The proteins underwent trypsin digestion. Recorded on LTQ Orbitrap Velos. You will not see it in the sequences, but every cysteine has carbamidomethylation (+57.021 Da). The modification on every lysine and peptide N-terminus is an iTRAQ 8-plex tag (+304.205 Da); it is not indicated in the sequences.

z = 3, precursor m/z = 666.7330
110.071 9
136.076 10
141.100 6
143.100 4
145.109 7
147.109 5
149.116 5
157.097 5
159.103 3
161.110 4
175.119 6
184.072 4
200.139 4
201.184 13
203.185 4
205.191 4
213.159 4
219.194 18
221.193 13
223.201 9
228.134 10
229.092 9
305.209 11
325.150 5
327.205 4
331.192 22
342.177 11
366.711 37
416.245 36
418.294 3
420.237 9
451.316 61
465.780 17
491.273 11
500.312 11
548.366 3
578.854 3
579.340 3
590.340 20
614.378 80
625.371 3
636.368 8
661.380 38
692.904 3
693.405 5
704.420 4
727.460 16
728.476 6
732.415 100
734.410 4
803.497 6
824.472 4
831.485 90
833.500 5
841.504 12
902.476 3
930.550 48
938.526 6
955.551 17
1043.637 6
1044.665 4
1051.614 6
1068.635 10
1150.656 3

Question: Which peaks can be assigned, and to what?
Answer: 451.316 -> y1 +K | 614.378 -> y2 +Y | 727.460 -> y3 +L | 841.504 -> y4 +N | 955.551 -> y5 +N | 1068.635 -> y6 +L | 420.237 -> b1 +D | 491.273 -> b2 +A | 590.340 -> b3 +V | 661.380 -> b4 +A | 732.415 -> b5 +A | 831.485 -> b6 +V | 930.550 -> b7 +V | 1043.637 -> b8 +L | 824.472 -> y4-NH3 | 938.526 -> y5-NH3 | 1051.614 -> y6-NH3 | 1150.656 -> y7-NH3 | 625.371 -> y8-NH3^2 | 704.420 -> a5 | 200.139 -> int LN-CO | 213.159 -> int VL | 228.134 -> int LN | 229.092 -> int NN | 342.177 -> int LNN | 136.076 -> imm Y | 305.209 -> cleaved tag

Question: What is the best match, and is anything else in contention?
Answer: DAVAAVVLNNLYK, 99%

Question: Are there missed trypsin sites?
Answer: None present.

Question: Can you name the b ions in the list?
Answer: b1, b2, b3, b4, b5, b6, b7 and b8.

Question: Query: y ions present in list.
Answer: y1, y2, y3, y4, y5 and y6.